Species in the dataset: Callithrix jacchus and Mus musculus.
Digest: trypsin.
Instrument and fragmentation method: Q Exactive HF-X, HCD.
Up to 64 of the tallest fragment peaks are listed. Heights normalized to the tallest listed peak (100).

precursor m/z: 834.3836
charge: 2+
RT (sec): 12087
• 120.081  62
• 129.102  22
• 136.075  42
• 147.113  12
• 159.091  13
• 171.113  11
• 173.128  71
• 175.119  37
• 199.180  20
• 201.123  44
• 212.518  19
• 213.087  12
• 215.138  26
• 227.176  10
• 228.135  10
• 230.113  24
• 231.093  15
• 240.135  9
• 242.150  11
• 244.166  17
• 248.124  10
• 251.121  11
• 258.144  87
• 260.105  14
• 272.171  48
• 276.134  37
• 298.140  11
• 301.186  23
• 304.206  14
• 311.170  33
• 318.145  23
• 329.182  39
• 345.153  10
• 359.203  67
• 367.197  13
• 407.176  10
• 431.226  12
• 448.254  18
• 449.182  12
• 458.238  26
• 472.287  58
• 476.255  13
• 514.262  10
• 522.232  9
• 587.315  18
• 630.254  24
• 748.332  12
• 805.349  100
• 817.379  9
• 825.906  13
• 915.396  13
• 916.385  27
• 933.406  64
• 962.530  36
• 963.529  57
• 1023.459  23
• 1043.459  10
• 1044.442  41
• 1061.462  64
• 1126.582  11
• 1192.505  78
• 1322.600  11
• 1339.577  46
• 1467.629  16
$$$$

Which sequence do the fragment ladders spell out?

The precursor m/z of 834.3836 at charge 2+ translates to a neutral mass of 1666.753 Da.

Beginning at water plus a proton (19.018), read the y ions from the C-terminus:
y1 175.119: +156.101 = R
y2 272.171: +97.052 = P
y3 359.203: +87.032 = S
y4 472.287: +113.084 = L/I
y5 587.315: +115.028 = D
y6 748.332: +161.017 = C(+58.01)
y7 805.349: +57.017 = G
y8 933.406: +128.057 = Q
y9 1061.462: +128.056 = Q
y10 1192.505: +131.043 = M
y11 1339.577: +147.072 = F
y(n) 1467.629: +128.052 = tentatively Q, or A + G, order unknown
MH+ exceeds the last y ion by 200.13, corresponding to tentatively L/I + S, or T + V, order unknown

The b-ion series, read from the N-terminus, with a start of 1.007 (one proton):
b2 201.123: +200.116 = tentatively L/I + S, or T + V, order unknown
b3 258.144: +57.021 = G
b4 329.182: +71.038 = A

That gives {200.116}GAFMQQGC[Carboxymethyl]DLSPR; these steps do not settle the rest. Read L as L or I.

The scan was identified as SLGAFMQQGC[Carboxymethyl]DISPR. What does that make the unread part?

The gap of 200.116 is SL, calculated 200.116.
The peptide's calculated mass is 1666.744 Da.

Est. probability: 99%
Explained peaks: y7 at 805.349; b3 at 258.144; y10 at 1192.505; a2 at 173.128; y3 at 359.203; y8 at 933.406; y9 at 1061.462; Imm-F at 120.081; y4 at 472.287; y2 at 272.171; y11 at 1339.577; b2 at 201.123; y9-NH3 at 1044.442; b4 at 329.182; y1 at 175.119; internal-GAF at 276.134; b4-H2O at 311.170; y8-NH3 at 916.385; b5-H2O at 458.238; a4 at 301.186; y5 at 587.315; y13 at 1467.629; internal-MQ at 260.105; y8-H2O at 915.396; y6 at 748.332; internal-LGA at 242.150; internal-LG at 171.113; y9-H2O at 1043.459; internal-FMQ at 407.176; y9-H2O 2+ at 522.232; b3-H2O at 240.135